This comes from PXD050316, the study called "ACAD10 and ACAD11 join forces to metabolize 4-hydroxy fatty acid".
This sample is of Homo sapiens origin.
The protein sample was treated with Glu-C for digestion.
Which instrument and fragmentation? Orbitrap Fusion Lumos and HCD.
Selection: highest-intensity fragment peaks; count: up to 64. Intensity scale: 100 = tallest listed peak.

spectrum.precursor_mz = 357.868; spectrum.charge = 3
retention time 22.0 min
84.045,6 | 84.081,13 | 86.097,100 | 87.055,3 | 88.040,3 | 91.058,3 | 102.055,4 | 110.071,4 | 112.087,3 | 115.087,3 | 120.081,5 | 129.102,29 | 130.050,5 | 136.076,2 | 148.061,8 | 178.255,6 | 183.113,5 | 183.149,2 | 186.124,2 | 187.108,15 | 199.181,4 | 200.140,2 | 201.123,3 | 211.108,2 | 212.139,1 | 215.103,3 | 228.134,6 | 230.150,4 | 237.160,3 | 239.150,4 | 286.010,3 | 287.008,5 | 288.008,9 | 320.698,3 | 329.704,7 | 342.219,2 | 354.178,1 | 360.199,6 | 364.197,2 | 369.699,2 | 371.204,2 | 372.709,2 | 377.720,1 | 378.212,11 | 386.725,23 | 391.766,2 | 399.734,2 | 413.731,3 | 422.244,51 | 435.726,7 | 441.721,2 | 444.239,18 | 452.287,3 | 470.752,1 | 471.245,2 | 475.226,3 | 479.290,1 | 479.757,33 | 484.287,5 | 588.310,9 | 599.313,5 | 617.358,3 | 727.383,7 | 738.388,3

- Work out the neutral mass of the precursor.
  Using (m/z − 1.00728) × 3, the mass is 1070.582 Da.

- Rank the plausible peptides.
  IDVRIDRNA (confident, 98%)

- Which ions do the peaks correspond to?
  86.097 (imm L/I) | 87.055 (imm N) | 88.040 (imm D) | 112.087 (imm R-NH3) | 187.108 (DV-CO internal) | 201.123 (a2) | 211.108 (b2-H2O) | 215.103 (DV internal) | 360.199 (y3) | 364.197 (y6-NH3^2) | 371.204 (DVR internal) | 372.709 (y6^2) | 413.731 (y7-NH3^2) | 422.244 (y7^2) | 470.752 (y8-H2O^2) | 471.245 (y8-NH3^2) | 475.226 (y4) | 479.757 (y8^2) | 484.287 (b4) | 588.310 (y5) | 727.383 (y6-NH3)

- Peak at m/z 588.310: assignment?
  At m/z 588.310 the ion is y5, which denotes the last 5 residues (IDRNA), charge 1+.

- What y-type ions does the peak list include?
  y3, y4, y5, y6, y7 and y8.